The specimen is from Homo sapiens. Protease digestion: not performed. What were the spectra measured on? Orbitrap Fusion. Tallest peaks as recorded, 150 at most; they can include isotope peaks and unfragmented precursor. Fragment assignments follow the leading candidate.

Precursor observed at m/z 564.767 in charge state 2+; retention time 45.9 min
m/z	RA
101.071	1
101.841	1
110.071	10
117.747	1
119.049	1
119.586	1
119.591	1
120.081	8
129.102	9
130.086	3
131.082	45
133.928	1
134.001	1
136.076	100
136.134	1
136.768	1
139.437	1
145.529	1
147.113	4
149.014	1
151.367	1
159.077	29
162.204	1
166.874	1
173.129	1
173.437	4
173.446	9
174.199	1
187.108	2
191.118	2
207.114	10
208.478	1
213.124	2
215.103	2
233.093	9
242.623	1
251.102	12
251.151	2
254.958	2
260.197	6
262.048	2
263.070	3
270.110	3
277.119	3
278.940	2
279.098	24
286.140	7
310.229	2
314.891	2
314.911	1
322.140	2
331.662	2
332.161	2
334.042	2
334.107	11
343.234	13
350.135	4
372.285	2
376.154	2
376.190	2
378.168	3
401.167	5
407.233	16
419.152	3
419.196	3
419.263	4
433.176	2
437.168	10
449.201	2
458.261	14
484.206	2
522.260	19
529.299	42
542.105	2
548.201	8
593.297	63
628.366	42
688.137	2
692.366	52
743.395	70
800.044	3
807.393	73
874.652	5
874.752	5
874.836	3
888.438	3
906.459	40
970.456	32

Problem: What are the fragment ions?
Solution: 147.113 = y1 +K | 260.197 = y2 +L | 407.233 = y3 +M(+15.99) | 522.260 = y4 +D | 593.297 = y5 +A | 692.366 = y6 +V | 807.393 = y7 +D | 970.456 = y8 +Y | 159.077 = b2 +SA | 322.140 = b3 +Y | 437.168 = b4 +D | 129.102 = y1-H2O | 130.086 = y1-NH3 | 343.234 = y3-CH4SO | 458.261 = y4-CH4SO | 529.299 = y5-CH4SO | 628.366 = y6-CH4SO | 743.395 = y7-CH4SO | 906.459 = y8-CH4SO | 131.082 = a2 | 187.108 = internal-DV-CO | 215.103 = internal-DV | 251.102 = internal-YD-CO | 263.070 = internal-DM(+15.99) | 279.098 = internal-YD | 286.140 = internal-DVA | 334.107 = internal-ADM(+15.99) | 350.135 = internal-AYD | 376.154 = internal-DM(+15.99)L | 378.168 = internal-YDV | 401.167 = internal-DVAD | 433.176 = internal-VADM(+15.99) | 449.201 = internal-AYDV | 136.076 = imm(Y)

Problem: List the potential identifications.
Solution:
#1 SAYDVADM(+15.99)LK - 99%

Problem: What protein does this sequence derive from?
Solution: Rho GTPase-activating protein 7 (DLC1, Q96QB1), residues 1142 to 1151.